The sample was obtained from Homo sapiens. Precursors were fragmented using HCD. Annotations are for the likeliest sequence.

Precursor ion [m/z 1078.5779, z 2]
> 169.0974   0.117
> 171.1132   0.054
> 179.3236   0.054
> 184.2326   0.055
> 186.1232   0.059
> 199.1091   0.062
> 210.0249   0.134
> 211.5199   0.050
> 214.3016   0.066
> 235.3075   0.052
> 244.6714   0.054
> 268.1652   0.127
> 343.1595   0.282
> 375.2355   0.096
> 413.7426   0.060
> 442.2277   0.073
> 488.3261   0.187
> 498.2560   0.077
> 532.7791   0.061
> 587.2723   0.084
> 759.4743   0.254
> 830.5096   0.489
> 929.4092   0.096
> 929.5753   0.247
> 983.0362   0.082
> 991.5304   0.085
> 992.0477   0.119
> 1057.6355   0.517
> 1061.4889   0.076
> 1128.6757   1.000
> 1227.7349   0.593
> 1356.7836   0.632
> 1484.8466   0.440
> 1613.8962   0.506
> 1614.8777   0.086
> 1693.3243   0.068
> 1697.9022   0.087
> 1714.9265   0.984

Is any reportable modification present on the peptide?
Modifications to report: none.

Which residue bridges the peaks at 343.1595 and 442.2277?
Gap: 99.0682 | Match: valine (V) | Residue mass: 99.0684

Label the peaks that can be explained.
y3 = 375.2355 | y4 = 488.3261 | y7 = 759.4743 | y8 = 830.5096 | y9 = 929.5753 | y10 = 1057.6355 | y11 = 1128.6757 | y12 = 1227.7349 | y13 = 1356.7836 | y14 = 1484.8466 | y15 = 1613.8962 | y16 = 1714.9265 | y19++ = 991.5304 | b4 = 343.1595 | b5 = 442.2277 | b9 = 929.4092 | y16-NH3 = 1697.9022 | y19-NH3++ = 983.0362 | internal PA = 169.0974 | internal AV = 171.1132 | internal PAV = 268.1652 | internal PAVTE = 498.2560

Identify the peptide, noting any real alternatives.
SSPAVTEQEVAQVASAILSLR
Assignment confidence: 99%

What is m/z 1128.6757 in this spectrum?
For m/z 1128.6757, the assignment is y11: the last 11 residues (AQVASAILSLR), charge 1+.

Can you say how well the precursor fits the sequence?
The calculated m/z equals 1078.5815; accordingly, the error equals -3.3 ppm.

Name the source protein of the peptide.
Laminin subunit beta-3 (LAMB3, Q13751), residues 639 to 659.